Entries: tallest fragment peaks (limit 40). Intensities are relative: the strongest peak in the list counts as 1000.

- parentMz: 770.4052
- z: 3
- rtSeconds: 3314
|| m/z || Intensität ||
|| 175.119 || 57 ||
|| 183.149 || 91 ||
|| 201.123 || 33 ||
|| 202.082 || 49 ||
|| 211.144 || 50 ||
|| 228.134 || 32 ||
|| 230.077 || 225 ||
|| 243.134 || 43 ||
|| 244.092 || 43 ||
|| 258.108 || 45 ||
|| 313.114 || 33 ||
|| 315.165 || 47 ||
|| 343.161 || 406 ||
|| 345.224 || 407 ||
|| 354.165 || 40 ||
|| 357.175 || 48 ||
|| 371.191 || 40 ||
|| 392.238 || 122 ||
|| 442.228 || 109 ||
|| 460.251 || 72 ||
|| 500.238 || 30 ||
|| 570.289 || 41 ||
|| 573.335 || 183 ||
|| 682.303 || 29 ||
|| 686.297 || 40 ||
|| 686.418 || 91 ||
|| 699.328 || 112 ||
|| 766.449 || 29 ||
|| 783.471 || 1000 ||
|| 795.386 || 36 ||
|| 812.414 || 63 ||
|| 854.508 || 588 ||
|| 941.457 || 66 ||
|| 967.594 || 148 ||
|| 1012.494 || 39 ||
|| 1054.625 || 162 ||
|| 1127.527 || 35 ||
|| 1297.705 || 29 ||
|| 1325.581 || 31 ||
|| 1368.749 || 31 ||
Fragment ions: {"175.12": "y1", "345.22": "y3", "460.25": "y4", "573.34": "y5", "686.42": "y6", "783.47": "y7", "392.24": "y7^2+", "854.51": "y8", "967.59": "y9", "1054.63": "y10", "1297.71": "y12", "1368.75": "y13", "230.08": "b2", "343.16": "b3", "442.23": "b4", "570.29": "b5", "699.33": "b6", "812.41": "b7", "941.46": "b8", "1012.49": "b9", "1127.53": "b10", "766.45": "y7-NH3", "682.30": "b6-NH3", "795.39": "b7-NH3", "1325.58": "b12-NH3", "202.08": "a2", "315.17": "a3", "183.15": "int PI-CO", "201.12": "int SI", "211.14": "int PI", "228.13": "int VQ", "243.13": "int EL", "244.09": "int DQ", "258.11": "int QE", "357.18": "int VQE", "371.19": "int QEL", "500.24": "int QELE"}
Putative peptide: NDIVQELEADQSIAPIIDGIR, probability 0.99
Modified residues: none | Molecular formula: C99H165N27O36 | Precursor mass error: +1.2 ppm | Share of listed intensity explained: 98% | Backbone bonds with an ion: 18 of 20 | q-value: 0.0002 | Species: Drosophila melanogaster | Observed mass: 2308.194 Da | Residues the ladder does not order: N1-D2, G19-I20

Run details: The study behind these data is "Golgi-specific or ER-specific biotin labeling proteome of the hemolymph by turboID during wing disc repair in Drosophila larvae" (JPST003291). Source species: Drosophila melanogaster. Recorded for this sample: material: larval hemolymph; genotype: fat body Mgat2-V5-TurboID (Golgi-targeted); treatment: wing disc ablation. Digestion: trypsin. Acquisition: HCD on Q Exactive.